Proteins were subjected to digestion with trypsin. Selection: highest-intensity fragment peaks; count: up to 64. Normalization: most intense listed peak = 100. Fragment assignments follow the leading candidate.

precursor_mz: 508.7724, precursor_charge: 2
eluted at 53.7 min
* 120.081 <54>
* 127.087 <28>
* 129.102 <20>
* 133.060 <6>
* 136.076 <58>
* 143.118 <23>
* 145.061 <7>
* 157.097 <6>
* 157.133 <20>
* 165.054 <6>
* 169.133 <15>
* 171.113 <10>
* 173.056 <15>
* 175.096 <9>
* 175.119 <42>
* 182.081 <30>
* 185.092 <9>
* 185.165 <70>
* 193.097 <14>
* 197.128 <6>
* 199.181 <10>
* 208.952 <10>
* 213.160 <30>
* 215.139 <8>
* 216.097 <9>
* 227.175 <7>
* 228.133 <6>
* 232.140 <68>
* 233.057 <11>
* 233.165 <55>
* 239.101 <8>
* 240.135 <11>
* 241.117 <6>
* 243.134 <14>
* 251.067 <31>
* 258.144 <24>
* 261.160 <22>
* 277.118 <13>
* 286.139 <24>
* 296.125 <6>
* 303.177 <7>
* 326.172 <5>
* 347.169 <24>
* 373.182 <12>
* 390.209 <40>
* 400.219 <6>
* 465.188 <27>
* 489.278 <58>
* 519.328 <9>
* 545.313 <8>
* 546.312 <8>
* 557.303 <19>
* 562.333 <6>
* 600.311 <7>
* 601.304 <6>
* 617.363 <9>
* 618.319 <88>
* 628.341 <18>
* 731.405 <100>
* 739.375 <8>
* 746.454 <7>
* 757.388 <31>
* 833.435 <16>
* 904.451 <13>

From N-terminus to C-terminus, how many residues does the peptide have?
A total of 9 residues.

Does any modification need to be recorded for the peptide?
No modifications to list.

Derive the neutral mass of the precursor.
Computed: 1015.530 Da. Method: (m/z − 1.00728) × 2.

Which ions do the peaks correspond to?
175.119: y1
303.177: y2
390.209: y3
489.278: y4
618.319: y5
731.405: y6
173.056: b2
286.139: b3
373.182: y3-NH3
600.311: y5-H2O
145.061: a2
258.144: a3

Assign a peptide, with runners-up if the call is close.
DGILEVSQR, firm

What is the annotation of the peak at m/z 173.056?
The peak at m/z 173.056 comes from b2, that is, the first 2 residues (DG), charge 1+.

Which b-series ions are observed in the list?
b2 and b3.

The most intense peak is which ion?
m/z 731.405 = y6; the last 6 residues (LEVSQR), charge 1+.

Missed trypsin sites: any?
None present.